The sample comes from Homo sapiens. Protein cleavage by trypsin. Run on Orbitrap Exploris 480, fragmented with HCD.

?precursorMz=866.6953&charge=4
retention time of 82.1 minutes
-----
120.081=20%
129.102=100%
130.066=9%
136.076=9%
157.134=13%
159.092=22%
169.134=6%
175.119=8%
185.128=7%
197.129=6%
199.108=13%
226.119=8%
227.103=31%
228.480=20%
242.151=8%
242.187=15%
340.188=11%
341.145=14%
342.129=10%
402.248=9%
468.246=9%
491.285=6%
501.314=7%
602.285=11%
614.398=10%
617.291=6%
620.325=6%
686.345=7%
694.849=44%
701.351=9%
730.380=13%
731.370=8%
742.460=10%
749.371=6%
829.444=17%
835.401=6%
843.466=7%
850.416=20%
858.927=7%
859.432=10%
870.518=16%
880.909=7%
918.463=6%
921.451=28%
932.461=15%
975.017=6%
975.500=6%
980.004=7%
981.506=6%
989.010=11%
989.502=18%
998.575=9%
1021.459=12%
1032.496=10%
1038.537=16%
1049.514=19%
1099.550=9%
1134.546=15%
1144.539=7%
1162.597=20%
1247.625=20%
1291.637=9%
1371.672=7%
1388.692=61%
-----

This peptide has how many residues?
29 residues.

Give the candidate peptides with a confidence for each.
IKWDEYGEIIKPEDFLVPELQATEEEKSK
Conf.: 0.99

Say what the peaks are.
120.08 → immonium F
129.10 → y1-H2O
136.08 → immonium Y
159.09 → immonium W
169.13 → internal VP-CO
197.13 → internal VP
199.11 → internal PE-CO
227.10 → internal PE
242.15 → internal LQ
242.19 → b2
340.19 → internal PEL
342.13 → internal PED
468.25 → internal PELQ
491.29 → y4
602.29 → internal PEDFL
620.33 → y5
694.85 → y12²⁺
701.35 → internal PEDFLV
749.37 → y6
835.40 → b6
850.42 → y7
858.93 → b14²⁺
859.43 → b14²⁺ isotope
921.45 → y8
932.46 → b15²⁺
980.00 → b16-H2O²⁺
989.01 → b16²⁺
1021.46 → b8
1038.54 → b17²⁺
1049.51 → y9
1134.55 → b9
1162.60 → y10
1247.63 → b10
1291.64 → y11
1371.67 → y12-NH3
1388.69 → y12

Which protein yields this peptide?
Cleavage and polyadenylation specificity factor subunit 2 (CPSF2, Q9P2I0), residues 471 to 499.

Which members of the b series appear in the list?
b2, b6, b8, b9, b10, b14, b15, b16 and b17.

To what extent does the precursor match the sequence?
By calculation the m/z is 866.6934, which means an error of +2.2 ppm.

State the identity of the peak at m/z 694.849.
The peak at m/z 694.849 is assigned to y12²⁺, which represents the last 12 residues (PELQATEEEKSK), charge 2+.